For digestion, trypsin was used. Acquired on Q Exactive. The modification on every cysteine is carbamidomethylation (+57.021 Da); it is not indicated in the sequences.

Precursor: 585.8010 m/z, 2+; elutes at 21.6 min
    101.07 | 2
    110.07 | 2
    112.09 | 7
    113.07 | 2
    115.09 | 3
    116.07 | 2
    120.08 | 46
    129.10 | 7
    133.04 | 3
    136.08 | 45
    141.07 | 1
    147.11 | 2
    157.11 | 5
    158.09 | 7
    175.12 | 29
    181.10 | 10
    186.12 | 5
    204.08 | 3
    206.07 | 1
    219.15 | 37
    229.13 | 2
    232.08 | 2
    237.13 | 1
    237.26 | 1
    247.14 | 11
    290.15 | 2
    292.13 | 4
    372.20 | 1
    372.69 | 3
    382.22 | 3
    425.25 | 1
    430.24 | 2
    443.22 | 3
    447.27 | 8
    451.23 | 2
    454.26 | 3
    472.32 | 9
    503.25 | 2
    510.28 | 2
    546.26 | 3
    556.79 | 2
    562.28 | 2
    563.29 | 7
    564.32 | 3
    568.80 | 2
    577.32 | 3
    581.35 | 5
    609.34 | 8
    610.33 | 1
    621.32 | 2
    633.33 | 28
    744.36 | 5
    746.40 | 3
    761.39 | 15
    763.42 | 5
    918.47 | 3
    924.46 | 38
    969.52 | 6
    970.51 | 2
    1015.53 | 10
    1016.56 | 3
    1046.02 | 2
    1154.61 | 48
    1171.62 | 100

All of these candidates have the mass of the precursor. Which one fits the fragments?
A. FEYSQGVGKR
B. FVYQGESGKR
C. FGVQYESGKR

Answer: B, FVYQGESGKR.

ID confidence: very high
Peak identities: y1 +R 175.12, y4 +SGK 447.27, y6 +GE 633.33, y7 +Q 761.39, y8 +Y 924.46, b2 +FV 247.14, y1-H2O 157.11, y1-NH3 158.09, y4-NH3 430.24, y7-NH3 744.36, y7-H2O^2+ 372.20, y7-NH3^2+ 372.69, a2 219.15, a3 382.22, internal GK 186.12, internal YQ 292.13, Imm-Q 101.07, Imm-R-NH3 112.09, Imm-F 120.08, Imm-Y 136.08